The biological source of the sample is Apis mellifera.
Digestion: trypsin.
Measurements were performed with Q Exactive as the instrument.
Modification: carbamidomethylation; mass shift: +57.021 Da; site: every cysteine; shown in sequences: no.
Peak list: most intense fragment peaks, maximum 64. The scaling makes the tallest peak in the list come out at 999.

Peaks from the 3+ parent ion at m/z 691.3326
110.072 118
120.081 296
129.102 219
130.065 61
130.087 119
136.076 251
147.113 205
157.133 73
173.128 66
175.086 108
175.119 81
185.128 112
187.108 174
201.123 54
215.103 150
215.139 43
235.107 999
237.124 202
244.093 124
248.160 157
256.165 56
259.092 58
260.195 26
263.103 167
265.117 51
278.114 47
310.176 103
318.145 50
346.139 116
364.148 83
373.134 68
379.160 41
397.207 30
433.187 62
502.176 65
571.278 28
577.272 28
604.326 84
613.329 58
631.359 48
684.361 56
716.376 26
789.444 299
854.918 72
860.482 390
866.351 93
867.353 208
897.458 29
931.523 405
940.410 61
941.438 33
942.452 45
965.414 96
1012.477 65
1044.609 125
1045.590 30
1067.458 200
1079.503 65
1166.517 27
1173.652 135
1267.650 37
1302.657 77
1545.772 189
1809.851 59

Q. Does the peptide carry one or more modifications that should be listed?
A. No, none.

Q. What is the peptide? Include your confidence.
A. DFTYNEEELAAGKNEITK
Estimated probability: 99%

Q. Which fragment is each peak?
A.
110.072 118 unassigned
120.081 296 imm(F)
129.102 219 y1-H2O
130.065 61 unassigned
130.087 119 y1-NH3
136.076 251 imm(Y)
147.113 205 y1
157.133 73 internal LA-CO
173.128 66 unassigned
175.086 108 unassigned
175.119 81 unassigned
185.128 112 internal LA
187.108 174 unassigned
201.123 54 unassigned
215.103 150 unassigned
215.139 43 internal IT
235.107 999 a2
237.124 202 internal TY-CO
244.093 124 internal NE
248.160 157 y2
256.165 56 internal LAA
259.092 58 internal EE
260.195 26 unassigned
263.103 167 b2
265.117 51 internal TY
278.114 47 internal YN
310.176 103 unassigned
318.145 50 unassigned
346.139 116 b3-H2O
364.148 83 b3
373.134 68 internal NEE
379.160 41 internal TYN
397.207 30 unassigned
433.187 62 unassigned
502.176 65 internal NEEE
571.278 28 unassigned
577.272 28 unassigned
604.326 84 y5
613.329 58 unassigned
631.359 48 unassigned
684.361 56 unassigned
716.376 26 y13(2+)
789.444 299 y7
854.918 72 y15(2+)
860.482 390 y8
866.351 93 unassigned
867.353 208 unassigned
897.458 29 unassigned
931.523 405 y9
940.410 61 unassigned
941.438 33 unassigned
942.452 45 unassigned
965.414 96 unassigned
1012.477 65 unassigned
1044.609 125 y10
1045.590 30 unassigned
1067.458 200 unassigned
1079.503 65 unassigned
1166.517 27 unassigned
1173.652 135 y11
1267.650 37 unassigned
1302.657 77 unassigned
1545.772 189 y14
1809.851 59 y16